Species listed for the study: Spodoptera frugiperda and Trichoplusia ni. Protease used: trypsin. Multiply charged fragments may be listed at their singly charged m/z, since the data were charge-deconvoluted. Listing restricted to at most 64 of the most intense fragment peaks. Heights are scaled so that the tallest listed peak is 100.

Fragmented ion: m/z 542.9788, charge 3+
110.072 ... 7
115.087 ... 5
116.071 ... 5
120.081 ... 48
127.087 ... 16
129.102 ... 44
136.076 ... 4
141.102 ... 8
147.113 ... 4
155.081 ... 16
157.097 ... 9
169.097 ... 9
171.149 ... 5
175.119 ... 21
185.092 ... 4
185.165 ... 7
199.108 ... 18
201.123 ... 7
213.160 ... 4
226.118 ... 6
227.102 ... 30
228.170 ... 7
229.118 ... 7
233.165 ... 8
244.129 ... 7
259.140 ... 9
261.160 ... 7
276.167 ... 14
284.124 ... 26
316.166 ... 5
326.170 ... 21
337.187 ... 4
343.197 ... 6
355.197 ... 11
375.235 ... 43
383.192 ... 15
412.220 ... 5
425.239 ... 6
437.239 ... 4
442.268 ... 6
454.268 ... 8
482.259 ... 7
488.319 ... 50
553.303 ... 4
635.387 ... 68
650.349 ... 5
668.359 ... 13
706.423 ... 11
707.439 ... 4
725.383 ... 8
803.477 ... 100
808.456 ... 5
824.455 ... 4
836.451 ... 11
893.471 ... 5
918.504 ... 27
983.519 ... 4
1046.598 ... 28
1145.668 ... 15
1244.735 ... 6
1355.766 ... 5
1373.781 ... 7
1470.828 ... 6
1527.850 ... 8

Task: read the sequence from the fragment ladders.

Neutral mass 1625.915 Da (precursor m/z 542.9788, 3+).

Series: y; read from: C-terminus; start: water plus a proton (19.018):
y1 175.119: +156.101 = R
y2 276.167: +101.048 = T
y3 375.235: +99.068 = V
y4 488.319: +113.084 = L/I
y5 635.387: +147.068 = F
y6 706.423: +71.036 = A
y7 803.477: +97.054 = P
y8 918.504: +115.027 = D
y9 1046.598: +128.094 = K
y10 1145.668: +99.070 = V
y11 1244.735: +99.067 = V
y12 1373.781: +129.046 = E
y13 1470.828: +97.047 = P
y14 1527.850: +57.022 = G
MH+ - last y ion: 99.07 = V

Start at 1.007 (a proton) and follow the b series from the N-terminus:
b ion 157.097: +156.090 = a gap that could be R, or G + V
b ion 383.192: +226.095 = a gap that could be E + P
b ion 482.259: +99.067 = V
b ion 824.455: +342.196 = a gap that could be R + W

It matches VGPEVVKDPAFLVTR, which is 1625.914 Da by calculation. The masses do not tell L from I, so that choice is not read from the ladders.

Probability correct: 0.99
Fragment ions:
803.477  y7
635.387  y5
488.319  y4
120.081  immonium F
129.102  a2
375.235  y3
227.102  int. PE
1046.598  y9
918.504  y8
284.124  int. GPE
326.170  int. PEV
175.119  y1
199.108  int. PE-CO
127.087  int. GP-CO
155.081  int. GP
1145.668  y10
383.192  b4
276.167  y2
668.359  int. PEVVKD
355.197  a4
706.423  y6
259.140  y2-NH3
157.097  b2
169.097  int. PA
454.268  a5
233.165  int. FL-CO
1527.850  y14
141.102  int. PA-CO
229.118  int. EV
244.129  int. KD
228.170  int. VK
482.259  b5
261.160  int. FL
185.165  int. LV-CO
1373.781  y12
201.123  int. VT
442.268  int. VVKD
343.197  int. VKD
1470.828  y13
1244.735  y11
425.239  int. PEVV
316.166  int. PAF
412.220  int. KDPA
1355.766  y12-H2O
213.160  int. LV
824.455  b8